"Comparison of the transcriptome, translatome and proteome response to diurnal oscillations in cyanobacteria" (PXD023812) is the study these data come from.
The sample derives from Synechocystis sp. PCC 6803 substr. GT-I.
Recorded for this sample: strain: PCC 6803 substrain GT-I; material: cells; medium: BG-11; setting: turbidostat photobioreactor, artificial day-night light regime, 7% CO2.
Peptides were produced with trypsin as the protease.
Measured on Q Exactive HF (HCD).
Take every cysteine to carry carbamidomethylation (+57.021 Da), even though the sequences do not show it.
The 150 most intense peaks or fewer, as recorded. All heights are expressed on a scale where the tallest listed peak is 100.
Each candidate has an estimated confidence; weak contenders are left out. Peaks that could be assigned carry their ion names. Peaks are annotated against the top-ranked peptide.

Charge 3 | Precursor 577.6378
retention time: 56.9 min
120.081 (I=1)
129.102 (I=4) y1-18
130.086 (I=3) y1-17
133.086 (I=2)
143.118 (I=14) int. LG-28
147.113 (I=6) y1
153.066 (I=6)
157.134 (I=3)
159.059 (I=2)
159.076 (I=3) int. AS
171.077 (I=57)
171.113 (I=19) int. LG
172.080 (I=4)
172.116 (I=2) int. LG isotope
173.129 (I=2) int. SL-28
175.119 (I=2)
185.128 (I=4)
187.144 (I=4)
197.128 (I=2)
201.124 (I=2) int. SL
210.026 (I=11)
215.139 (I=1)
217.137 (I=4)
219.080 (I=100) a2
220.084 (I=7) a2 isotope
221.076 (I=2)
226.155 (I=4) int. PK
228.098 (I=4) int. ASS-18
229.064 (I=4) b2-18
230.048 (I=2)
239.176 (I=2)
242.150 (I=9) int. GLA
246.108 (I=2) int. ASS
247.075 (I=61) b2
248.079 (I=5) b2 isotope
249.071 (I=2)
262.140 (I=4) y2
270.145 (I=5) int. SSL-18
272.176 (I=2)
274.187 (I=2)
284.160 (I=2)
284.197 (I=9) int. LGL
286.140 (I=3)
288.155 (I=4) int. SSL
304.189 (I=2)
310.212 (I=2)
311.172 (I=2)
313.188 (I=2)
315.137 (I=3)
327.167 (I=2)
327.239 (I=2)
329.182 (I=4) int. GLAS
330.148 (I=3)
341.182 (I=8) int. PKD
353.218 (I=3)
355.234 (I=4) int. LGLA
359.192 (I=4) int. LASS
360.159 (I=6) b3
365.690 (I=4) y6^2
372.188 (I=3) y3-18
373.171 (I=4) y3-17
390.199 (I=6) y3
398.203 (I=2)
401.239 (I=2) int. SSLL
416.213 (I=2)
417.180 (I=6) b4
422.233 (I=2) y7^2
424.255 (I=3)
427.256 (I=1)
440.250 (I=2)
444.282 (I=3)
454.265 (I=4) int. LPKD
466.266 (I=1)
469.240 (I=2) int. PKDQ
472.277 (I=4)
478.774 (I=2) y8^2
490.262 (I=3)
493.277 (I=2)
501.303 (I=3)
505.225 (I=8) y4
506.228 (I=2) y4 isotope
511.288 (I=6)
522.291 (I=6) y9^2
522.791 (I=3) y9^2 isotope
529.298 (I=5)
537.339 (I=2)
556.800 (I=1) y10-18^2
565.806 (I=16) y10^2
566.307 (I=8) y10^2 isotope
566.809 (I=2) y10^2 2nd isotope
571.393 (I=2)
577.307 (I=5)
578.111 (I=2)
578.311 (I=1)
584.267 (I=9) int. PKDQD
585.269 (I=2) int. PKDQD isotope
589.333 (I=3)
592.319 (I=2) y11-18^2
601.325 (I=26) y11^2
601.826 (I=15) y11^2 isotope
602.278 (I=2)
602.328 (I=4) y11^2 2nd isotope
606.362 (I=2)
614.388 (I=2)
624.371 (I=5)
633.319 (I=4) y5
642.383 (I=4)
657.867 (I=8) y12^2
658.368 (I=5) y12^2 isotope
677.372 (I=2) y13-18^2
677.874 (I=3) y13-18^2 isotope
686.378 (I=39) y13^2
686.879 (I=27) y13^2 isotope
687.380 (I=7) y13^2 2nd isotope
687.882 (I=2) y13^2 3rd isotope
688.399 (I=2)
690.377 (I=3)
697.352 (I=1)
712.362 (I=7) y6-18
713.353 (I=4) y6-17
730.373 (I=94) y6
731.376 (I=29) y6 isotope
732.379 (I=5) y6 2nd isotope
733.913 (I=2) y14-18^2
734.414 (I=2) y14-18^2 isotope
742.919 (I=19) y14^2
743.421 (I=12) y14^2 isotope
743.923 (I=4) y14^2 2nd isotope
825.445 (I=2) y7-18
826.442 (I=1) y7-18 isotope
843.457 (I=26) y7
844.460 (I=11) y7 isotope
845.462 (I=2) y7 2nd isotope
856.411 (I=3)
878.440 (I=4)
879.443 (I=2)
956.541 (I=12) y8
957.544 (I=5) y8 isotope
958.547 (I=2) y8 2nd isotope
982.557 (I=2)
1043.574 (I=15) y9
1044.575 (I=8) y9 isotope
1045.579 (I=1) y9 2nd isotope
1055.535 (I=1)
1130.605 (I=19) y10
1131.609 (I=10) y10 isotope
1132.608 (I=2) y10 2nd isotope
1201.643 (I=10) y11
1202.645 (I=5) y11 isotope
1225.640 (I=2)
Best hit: DMLGLASSLLPKDQDK (99%)
Chemical formula: C74H127N19O26S
Monoisotopic mass: 1729.8920 Da
Matched intensity: 79%
Bond coverage: 14 of 15
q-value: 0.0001
Measured neutral mass: 1729.892 Da
Stretches of unproven order: D1-M2
Likely interfering peptide: IALVNAGIVGMTVSEVR, 3+, precursor 576.99. Ions: y1 at 175.119; b2 at 185.128; y2 at 274.187; y4 at 490.262; y5 at 589.333; y6 at 690.377; y8 at 878.440